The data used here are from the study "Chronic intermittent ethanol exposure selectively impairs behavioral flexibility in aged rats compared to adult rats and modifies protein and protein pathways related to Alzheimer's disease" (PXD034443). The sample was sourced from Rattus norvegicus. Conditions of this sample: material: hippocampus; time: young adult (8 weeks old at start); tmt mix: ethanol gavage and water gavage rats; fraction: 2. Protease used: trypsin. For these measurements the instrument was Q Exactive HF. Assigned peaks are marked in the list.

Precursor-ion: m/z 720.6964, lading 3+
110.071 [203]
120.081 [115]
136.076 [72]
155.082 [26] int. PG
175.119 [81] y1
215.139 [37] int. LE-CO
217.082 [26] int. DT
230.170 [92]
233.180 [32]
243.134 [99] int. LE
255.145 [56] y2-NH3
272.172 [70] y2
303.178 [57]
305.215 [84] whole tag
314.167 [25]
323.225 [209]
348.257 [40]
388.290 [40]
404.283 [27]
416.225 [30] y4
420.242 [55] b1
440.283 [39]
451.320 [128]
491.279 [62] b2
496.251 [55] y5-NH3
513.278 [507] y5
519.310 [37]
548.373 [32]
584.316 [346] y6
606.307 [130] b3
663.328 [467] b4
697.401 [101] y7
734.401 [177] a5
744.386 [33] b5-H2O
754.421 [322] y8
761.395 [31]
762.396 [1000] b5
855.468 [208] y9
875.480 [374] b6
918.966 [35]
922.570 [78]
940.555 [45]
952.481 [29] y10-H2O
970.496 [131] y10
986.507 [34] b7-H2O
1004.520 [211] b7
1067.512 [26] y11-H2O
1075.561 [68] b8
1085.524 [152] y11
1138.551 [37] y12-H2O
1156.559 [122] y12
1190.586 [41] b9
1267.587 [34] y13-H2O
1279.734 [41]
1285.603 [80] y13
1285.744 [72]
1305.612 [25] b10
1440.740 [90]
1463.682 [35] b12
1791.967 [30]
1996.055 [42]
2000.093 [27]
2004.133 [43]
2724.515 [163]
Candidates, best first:
#1 (+304.21)-DADGVLEADDTGIAPGSPR (0.99)
Elemental formula: C84[13C]7H147N23[15N]2O35
Theoretical neutral mass: 2159.0667 Da
Error: +0.3 ppm
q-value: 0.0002
From protein: Receptor-type tyrosine-protein phosphatase zeta (Ptprz1, Q62656)
Position in protein: 1578-1596
Residues the ladder does not order: G16-S17